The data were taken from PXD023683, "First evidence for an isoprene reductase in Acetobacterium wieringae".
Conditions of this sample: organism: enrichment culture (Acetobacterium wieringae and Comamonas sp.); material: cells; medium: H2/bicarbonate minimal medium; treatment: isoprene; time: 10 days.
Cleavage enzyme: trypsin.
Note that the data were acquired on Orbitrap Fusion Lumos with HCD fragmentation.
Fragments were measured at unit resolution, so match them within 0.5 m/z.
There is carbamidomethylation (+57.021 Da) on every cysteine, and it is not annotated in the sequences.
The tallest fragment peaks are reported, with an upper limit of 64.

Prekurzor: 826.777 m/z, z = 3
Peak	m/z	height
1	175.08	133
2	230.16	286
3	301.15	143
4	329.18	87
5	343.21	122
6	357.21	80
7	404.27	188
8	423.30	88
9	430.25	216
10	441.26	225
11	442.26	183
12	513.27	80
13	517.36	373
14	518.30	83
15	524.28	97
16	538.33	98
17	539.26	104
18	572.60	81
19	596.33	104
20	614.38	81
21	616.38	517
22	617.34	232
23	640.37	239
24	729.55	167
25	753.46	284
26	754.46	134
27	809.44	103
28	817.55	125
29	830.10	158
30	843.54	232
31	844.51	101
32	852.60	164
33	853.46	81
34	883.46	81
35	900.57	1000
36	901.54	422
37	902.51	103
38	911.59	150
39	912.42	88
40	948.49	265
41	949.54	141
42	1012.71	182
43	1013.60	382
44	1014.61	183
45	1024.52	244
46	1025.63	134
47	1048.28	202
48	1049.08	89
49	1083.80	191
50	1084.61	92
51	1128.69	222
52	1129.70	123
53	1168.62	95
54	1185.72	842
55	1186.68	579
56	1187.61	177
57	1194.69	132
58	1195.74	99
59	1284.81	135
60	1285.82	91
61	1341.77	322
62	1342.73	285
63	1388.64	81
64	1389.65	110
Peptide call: TQAEPILVDGLGVGDIGNIVLNDR [0.99]
PTMs: none; Chemical formula: C107H180N30O37; Matched intensity: 71%; Cleavages seen: 19 of 23; Neutral mass: 2477.309 Da
Annotation:
175.08 y1
230.16 b2
301.15 b3
404.27 y3
430.25 b4
517.36 y4
518.30 y4 isotope
616.38 y5
617.34 y5 isotope
640.37 b6
729.55 y6
753.46 b7
754.46 b7 isotope
809.44 b17-H2O(2+)
843.54 y7
844.51 y7 isotope
852.60 b8
853.46 b8 isotope
900.57 y8
901.54 y8 isotope
1013.60 y9
1014.61 y9 isotope
1024.52 b10
1025.63 b10 isotope
1128.69 y10
1129.70 y10 isotope
1168.62 y11-NH3
1185.72 y11
1186.68 y11 isotope
1194.69 b12
1195.74 b12 isotope
1284.81 y12
1285.82 y12 isotope
1341.77 y13
1342.73 y13 isotope